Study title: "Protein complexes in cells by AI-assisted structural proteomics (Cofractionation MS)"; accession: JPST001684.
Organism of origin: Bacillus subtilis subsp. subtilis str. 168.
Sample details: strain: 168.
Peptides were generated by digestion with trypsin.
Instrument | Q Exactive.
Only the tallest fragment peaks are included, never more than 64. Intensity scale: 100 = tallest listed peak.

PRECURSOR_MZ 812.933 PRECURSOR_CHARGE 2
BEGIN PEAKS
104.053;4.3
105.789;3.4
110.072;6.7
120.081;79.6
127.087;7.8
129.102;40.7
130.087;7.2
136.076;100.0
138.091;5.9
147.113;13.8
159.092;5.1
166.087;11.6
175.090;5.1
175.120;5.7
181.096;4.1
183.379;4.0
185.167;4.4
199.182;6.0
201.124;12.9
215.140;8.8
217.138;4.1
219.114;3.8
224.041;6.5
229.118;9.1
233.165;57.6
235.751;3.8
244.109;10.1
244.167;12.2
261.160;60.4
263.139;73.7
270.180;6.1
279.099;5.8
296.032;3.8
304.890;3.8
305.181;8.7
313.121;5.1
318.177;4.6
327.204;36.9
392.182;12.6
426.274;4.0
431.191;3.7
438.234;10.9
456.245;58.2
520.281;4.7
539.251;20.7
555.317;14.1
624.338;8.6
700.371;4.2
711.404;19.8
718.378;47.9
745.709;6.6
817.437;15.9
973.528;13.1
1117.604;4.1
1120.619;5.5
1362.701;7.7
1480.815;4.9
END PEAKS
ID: FLYDIGVVPTKEPF (prob. 99%)
Chemical formula: C80H117N15O21; Calculated monoisotopic mass: 1623.8548 Da; Share of listed intensity explained: 67%; Backbone bonds with an ion: 8 of 13; Source protein: Leucine--tRNA ligase (leuS, P36430); Location: 547-560; Organism: Bacillus subtilis; Specificity: one end was not made by the enzyme
Peak annotations: 120.081: immonium F | 136.076: immonium Y | 166.087: y1 | 201.124: DI-28 internal | 229.118: DI internal | 233.165: a2 | 261.160: b2 | 263.139: y2 | 270.180: IGV internal | 279.099: YD internal | 327.204: PTK internal | 392.182: y3 | 426.274: VPTK internal | 456.245: PTKE internal | 520.281: y4 | 539.251: b4 | 700.371: y6-18 | 718.378: y6 | 973.528: y9